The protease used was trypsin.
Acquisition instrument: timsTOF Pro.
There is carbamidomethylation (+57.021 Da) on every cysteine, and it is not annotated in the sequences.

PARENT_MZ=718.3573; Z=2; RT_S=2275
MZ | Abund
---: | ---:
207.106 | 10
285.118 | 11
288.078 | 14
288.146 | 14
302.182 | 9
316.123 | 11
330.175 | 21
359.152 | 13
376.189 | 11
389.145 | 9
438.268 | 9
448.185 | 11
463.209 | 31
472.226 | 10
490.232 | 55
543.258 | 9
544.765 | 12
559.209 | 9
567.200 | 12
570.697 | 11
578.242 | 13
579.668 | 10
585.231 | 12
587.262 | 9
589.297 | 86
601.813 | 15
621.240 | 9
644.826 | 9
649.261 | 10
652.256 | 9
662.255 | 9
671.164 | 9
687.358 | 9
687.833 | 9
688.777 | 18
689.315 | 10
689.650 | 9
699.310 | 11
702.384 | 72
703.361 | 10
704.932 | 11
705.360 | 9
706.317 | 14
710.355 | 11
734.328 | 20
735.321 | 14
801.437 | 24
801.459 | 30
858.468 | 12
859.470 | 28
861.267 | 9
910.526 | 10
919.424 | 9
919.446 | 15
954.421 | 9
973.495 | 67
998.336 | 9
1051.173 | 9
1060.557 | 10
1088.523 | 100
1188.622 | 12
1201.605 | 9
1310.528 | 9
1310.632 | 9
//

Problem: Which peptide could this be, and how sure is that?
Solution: FSIDN[Deamidated]GVIVNNSR
Match probability: 0.99
Alternatives: -

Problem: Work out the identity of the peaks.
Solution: 1088.523 (y10) | 589.297 (y5) | 702.384 (y6) | 973.495 (y9) | 490.232 (y4) | 463.209 (b4) | 801.459 (y7) | 330.175 (b3-H2O) | 734.328 (b7) | 288.078 (DN[Deamidated]G internal) | 578.242 (b5) | 858.468 (y8) | 544.765 (y10++) | 376.189 (y3) | 316.123 (NNS internal) | 472.226 (y4-H2O) | 1201.605 (y11) | 644.826 (y12++)

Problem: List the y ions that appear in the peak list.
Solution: y3, y4, y5, y6, y7, y8, y9, y10, y11 and y12.

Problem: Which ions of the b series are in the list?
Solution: b4, b5 and b7.